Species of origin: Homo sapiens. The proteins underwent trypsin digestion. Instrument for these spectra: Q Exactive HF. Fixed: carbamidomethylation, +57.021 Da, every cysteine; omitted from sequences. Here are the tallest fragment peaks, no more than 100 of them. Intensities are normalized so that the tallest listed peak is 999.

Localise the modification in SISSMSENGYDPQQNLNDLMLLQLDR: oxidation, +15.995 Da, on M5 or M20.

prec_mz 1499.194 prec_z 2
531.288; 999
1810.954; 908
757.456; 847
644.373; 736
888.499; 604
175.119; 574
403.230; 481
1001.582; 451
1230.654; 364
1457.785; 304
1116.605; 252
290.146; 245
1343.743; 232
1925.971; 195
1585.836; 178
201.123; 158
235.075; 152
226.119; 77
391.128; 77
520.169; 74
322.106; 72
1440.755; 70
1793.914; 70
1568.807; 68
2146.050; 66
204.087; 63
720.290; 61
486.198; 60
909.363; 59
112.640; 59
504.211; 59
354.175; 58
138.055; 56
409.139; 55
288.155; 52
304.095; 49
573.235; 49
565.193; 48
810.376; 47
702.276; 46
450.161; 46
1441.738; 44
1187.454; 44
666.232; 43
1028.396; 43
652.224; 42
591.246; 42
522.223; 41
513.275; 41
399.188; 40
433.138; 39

A fit to y7 at 888.499, y8 at 1001.582 and y15 at 1810.954 is obtained with M5 and not with M20. It is on M5, making the peptide SISSM[Oxidation]SENGYDPQQNLNDLMLLQLDR.

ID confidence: confident, 99%
Peak labels: 175.119 (y1) | 290.146 (y2) | 403.230 (y3) | 531.288 (y4) | 644.373 (y5) | 757.456 (y6) | 888.499 (y7) | 1001.582 (y8) | 1116.605 (y9) | 1230.654 (y10) | 1343.743 (y11) | 1457.785 (y12) | 1585.836 (y13) | 1810.954 (y15) | 1925.971 (y16) | 2146.050 (y18) | 201.123 (b2) | 288.155 (b3) | 522.223 (b5) | 909.363 (b9) | 1187.454 (b11) | 513.275 (y4-H2O) | 1440.755 (y12-NH3) | 1568.807 (y13-NH3) | 1793.914 (y15-NH3) | 504.211 (b5-H2O) | 591.246 (b6-H2O) | 720.290 (b7-H2O) | 226.119 (int PQ) | 235.075 (int SM[Oxidation]) | 304.095 (int SSM[Oxidation]-H2O) | 322.106 (int SSM[Oxidation]) | 354.175 (int PQQ) | 409.139 (int SSM[Oxidation]S) | 450.161 (int NGYD)